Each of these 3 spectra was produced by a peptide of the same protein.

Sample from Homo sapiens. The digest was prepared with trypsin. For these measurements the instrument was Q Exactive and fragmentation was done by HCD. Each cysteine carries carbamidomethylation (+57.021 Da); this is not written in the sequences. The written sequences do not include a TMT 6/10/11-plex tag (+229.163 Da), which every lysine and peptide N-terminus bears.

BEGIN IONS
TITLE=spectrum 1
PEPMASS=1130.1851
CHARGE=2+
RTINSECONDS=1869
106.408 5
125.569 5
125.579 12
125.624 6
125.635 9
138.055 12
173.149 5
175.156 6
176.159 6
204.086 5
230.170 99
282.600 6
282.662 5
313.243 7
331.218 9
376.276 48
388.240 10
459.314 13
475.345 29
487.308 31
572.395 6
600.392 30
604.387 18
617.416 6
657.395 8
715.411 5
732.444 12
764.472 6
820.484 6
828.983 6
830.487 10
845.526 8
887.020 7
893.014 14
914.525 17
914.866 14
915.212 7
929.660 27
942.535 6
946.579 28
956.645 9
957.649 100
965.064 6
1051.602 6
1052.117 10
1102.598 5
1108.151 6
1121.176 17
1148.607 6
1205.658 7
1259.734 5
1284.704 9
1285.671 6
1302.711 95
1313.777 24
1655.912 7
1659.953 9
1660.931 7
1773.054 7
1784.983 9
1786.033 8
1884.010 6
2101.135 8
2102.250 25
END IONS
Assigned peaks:
376.276 → y1
475.345 → y2
604.387 → y3
732.444 → y4
845.526 → y5
946.579 → y6
1205.658 → y9
1302.711 → y10
1659.953 → y11
830.487 → y11(2+)
1773.054 → y12
887.020 → y12(2+)
331.218 → b1
388.240 → b2
487.308 → b3
600.392 → b4
957.649 → b5
1313.777 → b9
657.395 → b9(2+)
893.014 → b13(2+)
942.535 → b14(2+)
715.411 → y4-17
1284.704 → y10-18
1285.671 → y10-17
459.314 → a3
572.395 → a4
929.660 → a5
1121.176 → precursor-18(2+)
230.170 → cleaved tag
Candidate: TGVLKPGSDTLQEVK
Certainty: secure

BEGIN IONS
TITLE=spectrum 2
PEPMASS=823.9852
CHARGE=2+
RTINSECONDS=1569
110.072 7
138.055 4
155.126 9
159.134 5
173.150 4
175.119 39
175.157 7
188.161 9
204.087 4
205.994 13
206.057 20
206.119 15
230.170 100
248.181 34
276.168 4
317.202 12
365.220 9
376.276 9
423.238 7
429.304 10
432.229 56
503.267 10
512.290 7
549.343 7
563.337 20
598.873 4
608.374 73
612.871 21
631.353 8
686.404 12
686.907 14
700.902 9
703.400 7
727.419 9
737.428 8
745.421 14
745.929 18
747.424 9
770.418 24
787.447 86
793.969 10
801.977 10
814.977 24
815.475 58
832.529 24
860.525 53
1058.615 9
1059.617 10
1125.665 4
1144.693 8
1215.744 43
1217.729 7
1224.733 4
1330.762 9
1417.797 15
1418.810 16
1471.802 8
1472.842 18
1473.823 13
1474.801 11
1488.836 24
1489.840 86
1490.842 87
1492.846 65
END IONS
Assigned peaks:
175.119 → y1
276.168 → y2
423.238 → y3
787.447 → y7
1144.693 → y8
1215.744 → y9
608.374 → y9(2+)
1330.762 → y10
317.202 → b1
432.229 → b2
503.267 → b3
860.525 → b4
1125.665 → b7
563.337 → b7(2+)
1224.733 → b8
612.871 → b8(2+)
686.404 → b9(2+)
1472.842 → b10
770.418 → y7-17
832.529 → a4
814.977 → precursor-18(2+)
815.475 → precursor-17(2+)
365.220 → PPAV internal
429.304 → AK internal
512.290 → PPAVF internal
230.170 → cleaved tag
686.907 → b9(2+) isotope
Candidate: SDAKPPAVFTR
Certainty: secure

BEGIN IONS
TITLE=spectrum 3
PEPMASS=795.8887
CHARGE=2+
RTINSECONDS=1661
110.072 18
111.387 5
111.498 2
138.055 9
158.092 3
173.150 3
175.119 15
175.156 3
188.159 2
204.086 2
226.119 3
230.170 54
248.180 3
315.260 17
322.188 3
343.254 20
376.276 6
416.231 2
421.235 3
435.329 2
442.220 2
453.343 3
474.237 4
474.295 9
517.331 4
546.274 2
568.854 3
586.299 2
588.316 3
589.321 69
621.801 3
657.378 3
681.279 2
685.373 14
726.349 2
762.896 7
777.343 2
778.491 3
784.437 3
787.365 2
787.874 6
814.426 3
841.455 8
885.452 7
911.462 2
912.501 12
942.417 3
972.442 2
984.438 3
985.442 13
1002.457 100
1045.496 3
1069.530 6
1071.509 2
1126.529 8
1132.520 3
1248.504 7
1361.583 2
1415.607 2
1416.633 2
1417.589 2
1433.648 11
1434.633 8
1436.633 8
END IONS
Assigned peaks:
175.119 → y1
322.188 → y2
546.274 → y4
777.343 → y6
1002.457 → y8
1248.504 → y10
343.254 → b1
474.295 → b2
589.321 → b3
814.426 → b5
885.452 → b6
1045.496 → b7
1132.520 → b8
1416.633 → b10
158.092 → y1-17
442.220 → y3-17
984.438 → y8-18
985.442 → y8-17
315.260 → a1
787.365 → precursor-17(2+)
226.119 → PQ internal
681.279 → PQACSH internal
110.072 → imm(H)
230.170 → cleaved tag
Candidate: LMDPQACSHFR
Certainty: secure

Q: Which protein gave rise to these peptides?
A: Chymase (CMA1, P23946).

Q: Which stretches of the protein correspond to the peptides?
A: TGVLKPGSDTLQEVK (152-166), LMDPQACSHFR (169-179), SDAKPPAVFTR (222-232).

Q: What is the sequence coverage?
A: They cover 37 of 247 residues (15%).